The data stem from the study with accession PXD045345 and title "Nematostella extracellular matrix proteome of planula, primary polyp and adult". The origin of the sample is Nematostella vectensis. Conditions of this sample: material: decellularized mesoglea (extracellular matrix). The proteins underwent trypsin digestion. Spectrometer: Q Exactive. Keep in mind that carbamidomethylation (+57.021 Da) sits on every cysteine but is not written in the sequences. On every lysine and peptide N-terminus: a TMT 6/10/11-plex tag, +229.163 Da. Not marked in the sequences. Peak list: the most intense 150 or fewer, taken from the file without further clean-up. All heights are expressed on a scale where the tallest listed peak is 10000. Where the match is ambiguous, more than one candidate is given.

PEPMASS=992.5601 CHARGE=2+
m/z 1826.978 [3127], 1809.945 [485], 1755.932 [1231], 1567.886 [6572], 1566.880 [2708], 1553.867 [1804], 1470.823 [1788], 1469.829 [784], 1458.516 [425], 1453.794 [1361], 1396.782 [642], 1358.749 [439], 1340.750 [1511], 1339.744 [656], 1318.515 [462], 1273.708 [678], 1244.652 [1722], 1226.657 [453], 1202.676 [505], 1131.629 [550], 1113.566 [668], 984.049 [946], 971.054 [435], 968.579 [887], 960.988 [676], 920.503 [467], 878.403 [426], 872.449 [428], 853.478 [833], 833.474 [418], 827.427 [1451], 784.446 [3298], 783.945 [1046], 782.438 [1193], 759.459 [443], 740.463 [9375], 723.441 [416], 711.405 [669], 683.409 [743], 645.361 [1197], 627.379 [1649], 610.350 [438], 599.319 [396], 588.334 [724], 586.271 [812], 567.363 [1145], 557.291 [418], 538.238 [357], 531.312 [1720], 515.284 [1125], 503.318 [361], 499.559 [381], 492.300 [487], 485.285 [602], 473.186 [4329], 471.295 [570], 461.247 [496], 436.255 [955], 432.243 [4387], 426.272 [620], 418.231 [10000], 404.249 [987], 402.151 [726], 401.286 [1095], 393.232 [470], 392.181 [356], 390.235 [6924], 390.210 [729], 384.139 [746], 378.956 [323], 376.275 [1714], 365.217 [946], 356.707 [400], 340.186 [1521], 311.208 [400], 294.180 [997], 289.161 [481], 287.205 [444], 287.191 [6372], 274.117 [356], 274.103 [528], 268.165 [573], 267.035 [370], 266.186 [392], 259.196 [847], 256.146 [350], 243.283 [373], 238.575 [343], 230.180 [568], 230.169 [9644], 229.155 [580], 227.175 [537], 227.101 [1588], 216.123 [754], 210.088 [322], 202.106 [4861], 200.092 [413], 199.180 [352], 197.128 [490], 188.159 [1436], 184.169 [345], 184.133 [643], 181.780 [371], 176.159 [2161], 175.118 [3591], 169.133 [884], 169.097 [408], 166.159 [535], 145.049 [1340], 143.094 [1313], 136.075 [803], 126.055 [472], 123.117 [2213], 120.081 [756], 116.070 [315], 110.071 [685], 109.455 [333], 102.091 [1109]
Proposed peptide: GMPPVAAYLN[Deamidated]IPEIIR - 99%
Modified residues: deamidation on N10 | Chemical formula: C89[13C]4H151N20[15N]O24S | Mass error: -0.5 ppm
Fragment annotation: Imm-Y at 136.075 | y1 at 175.118 | intact tag at 230.169 | a1 at 259.196 | int PVA at 268.165 | b1 at 287.191 | int PPV at 294.180 | int IPE at 340.186 | int PPVA at 365.217 | a2 at 390.235 | int YLN[Deamidated] at 392.181 | y3 at 401.286 | b2 at 418.231 | int PPVAA at 436.255 | b3 at 515.284 | int PPVAAY at 599.319 | y5-NH3 at 610.350 | y5 at 627.379 | a5 at 683.409 | b5 at 711.405 | y6-NH3 at 723.441 | y6 at 740.463 | b6 at 782.438 | y14^2+ at 783.945 | b7 at 853.478 | y8 at 968.579 | precursor-NH3^2+ at 984.049 | y9 at 1131.629 | y10 at 1202.676 | b10 at 1244.652 | y11 at 1273.708 | y13 at 1469.829 | y14 at 1566.880